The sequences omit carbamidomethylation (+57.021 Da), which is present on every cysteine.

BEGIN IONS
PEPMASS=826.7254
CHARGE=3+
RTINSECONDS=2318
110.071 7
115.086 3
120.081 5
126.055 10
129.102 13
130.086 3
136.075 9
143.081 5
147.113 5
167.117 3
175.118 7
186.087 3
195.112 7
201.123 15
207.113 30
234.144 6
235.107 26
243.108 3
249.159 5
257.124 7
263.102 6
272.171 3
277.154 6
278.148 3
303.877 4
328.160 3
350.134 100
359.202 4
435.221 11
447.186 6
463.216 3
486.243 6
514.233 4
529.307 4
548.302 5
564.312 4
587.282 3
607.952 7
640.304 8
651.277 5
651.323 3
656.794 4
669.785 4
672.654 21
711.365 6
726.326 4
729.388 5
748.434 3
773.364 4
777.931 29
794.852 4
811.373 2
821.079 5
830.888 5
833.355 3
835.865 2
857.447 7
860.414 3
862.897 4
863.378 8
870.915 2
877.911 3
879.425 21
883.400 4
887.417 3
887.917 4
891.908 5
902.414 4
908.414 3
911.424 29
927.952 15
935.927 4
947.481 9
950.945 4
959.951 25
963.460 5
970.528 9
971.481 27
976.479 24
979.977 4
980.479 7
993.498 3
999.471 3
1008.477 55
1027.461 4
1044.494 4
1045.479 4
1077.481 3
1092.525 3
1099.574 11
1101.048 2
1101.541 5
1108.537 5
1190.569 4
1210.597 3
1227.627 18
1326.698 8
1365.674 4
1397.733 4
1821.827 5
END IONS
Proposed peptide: SFDIPPPPM[Oxidation]DEKHPYYNSISK
Reliability: 99%
PTMs: oxidation on M9
Backbone bonds with an ion: 13 of 20
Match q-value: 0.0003
Source protein: Phosphoglycerate mutase 2 (PGAM2, P15259)
Location: 118-138
Taxon: Homo sapiens
Assigned peaks: 350.134: b3+, 1008.477: y17++, 207.113: a2+, 911.424: y15++, 971.481: y8+, 235.107: b2+, 959.951: y16++, 976.479: y17-CH4SO++, 879.425: y15-CH4SO++, 201.123: int. SI, 927.952: y16-CH4SO++, 129.102: y1-H2O+, 435.221: a4+, 136.075: immonium Y, 195.112: int. PP, 110.071: immonium H, 263.102: int. FD, 486.243: y8++, 234.144: y2+, 711.365: y6+, 1108.537: y9+, 147.113: y1+, 548.302: y5+, 120.081: immonium F, 1821.827: y15+, 651.277: int. PPPPM[Oxidation]D, 1365.674: y11+, 902.414: y15-H2O++, 950.945: y16-H2O++, 862.897: y14++, 463.216: b4+, 130.086: y1-NH3+, 999.471: y17-H2O++, 167.117: int. PP-CO

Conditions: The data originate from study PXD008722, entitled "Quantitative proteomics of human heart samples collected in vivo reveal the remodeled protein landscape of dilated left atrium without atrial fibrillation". The sample comes from Homo sapiens. The enzyme used for digestion was trypsin. Acquisition: HCD on Q Exactive.